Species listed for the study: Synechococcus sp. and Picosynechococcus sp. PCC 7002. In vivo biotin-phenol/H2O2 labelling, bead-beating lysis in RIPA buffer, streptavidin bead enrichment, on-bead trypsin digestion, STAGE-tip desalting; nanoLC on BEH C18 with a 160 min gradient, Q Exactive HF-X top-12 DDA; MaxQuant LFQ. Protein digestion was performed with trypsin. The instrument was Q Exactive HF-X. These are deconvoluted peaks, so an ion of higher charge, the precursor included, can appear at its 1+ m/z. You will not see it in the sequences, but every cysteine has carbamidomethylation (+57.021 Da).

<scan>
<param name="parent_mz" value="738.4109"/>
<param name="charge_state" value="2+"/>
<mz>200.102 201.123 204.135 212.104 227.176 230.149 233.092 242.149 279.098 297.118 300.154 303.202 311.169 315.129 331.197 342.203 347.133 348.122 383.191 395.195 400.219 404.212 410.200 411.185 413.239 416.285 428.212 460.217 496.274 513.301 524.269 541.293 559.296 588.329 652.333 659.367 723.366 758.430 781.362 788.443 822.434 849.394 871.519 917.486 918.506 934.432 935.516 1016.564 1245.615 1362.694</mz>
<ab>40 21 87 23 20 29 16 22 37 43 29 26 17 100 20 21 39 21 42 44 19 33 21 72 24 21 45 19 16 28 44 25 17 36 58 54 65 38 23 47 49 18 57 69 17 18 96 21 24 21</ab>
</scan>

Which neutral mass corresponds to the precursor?
From (m/z − 1.00728) × 2 we get 1474.807 Da.

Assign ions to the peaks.
395.195: y3 +TM(ox)K, 652.333: y6 +GTV, 723.366: y7 +A, 822.434: y8 +V, 935.516: y9 +L, 200.102: b2 +QA, 315.129: b3 +D, 428.212: b4 +L, 541.293: b5 +I, 230.149: y2-CH4SO, 331.197: y3-CH4SO, 588.329: y6-CH4SO, 659.367: y7-CH4SO, 871.519: y9-CH4SO, 297.118: b3-H2O, 410.200: b4-H2O, 411.185: b4-NH3, 524.269: b5-NH3, 400.219: a4, 513.301: a5, 201.123: int TV, 227.176: int LI, 300.154: int ADL, 342.203: int DLI, 413.239: int ADLI

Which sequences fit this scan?
QADLILVAGTVTM(ox)K 0.95

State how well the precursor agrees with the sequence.
Error +0.5 ppm vs. calculated m/z 738.4105.

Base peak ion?
At m/z 315.129: b3, corresponding to the first 3 residues (QAD), charge 1+.

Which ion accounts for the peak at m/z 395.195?
Assignment for m/z 395.195: y3, i.e. the last 3 residues (TMK), charge 1+.